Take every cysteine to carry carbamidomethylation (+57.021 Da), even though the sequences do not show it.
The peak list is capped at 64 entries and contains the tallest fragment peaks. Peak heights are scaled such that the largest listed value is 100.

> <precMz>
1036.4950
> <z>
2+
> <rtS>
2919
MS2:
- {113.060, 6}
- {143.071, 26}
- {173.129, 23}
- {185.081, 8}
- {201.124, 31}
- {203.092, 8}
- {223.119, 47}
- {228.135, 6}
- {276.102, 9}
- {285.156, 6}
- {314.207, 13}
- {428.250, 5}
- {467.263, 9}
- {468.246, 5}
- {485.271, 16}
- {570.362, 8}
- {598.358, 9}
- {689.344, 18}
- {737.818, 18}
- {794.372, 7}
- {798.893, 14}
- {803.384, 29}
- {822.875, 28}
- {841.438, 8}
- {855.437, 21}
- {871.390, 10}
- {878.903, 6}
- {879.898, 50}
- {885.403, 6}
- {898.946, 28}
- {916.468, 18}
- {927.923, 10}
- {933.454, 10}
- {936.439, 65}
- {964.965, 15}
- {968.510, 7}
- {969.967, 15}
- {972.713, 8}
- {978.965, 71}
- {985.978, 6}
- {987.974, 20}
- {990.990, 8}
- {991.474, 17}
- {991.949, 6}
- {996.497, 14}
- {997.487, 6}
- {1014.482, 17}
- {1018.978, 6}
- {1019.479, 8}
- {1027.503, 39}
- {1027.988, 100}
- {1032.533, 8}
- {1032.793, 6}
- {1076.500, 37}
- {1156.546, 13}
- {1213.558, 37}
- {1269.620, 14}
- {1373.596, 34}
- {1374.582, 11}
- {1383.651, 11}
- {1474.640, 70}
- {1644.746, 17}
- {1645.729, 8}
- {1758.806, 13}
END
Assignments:
1027.99	precursor-NH3^2+
978.97	b_17^2+
1474.64	y_12
936.44	y_16^2+
879.90	y_15^2+
1027.50	precursor-H2O^2+
1076.50	y_9
1213.56	y_10
1373.60	y_11
201.12	b_2
803.38	y_7
822.88	y_14^2+
898.95	b_16^2+
173.13	a_2
855.44	b_15^2+
689.34	y_6
916.47	y_8
737.82	y_12^2+
1644.75	y_14
485.27	b_5
969.97	b_17-H2O^2+
996.50	b_9
1269.62	b_11
798.89	b_14^2+
314.21	b_3
1758.81	y_15
1383.65	b_12
871.39	y_15-NH3^2+
927.92	y_16-NH3^2+
598.36	b_6
467.26	b_5-H2O
276.10	y_2
570.36	a_6
794.37	y_13^2+
285.16	int ING
985.98	y_17^2+
228.14	int IN
428.25	b_4
468.25	b_5-NH3
Leading candidate: TVINGITCHCINGRLSCP, confident
Modified residues: only the fixed ones
Molecular formula: C84H142N28O27S3
Monoisotopic mass: 2070.9761 Da
Precursor error: -0.3 ppm
Share of listed intensity explained: 76%
Precursor neutral mass: 2070.975 Da

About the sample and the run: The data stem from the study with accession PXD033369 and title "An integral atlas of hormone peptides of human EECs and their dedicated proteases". The sample was prepared from Homo sapiens. Recorded for this sample: genotype: wild type. No protease was added before measurement. Data acquired on Orbitrap Exploris 480.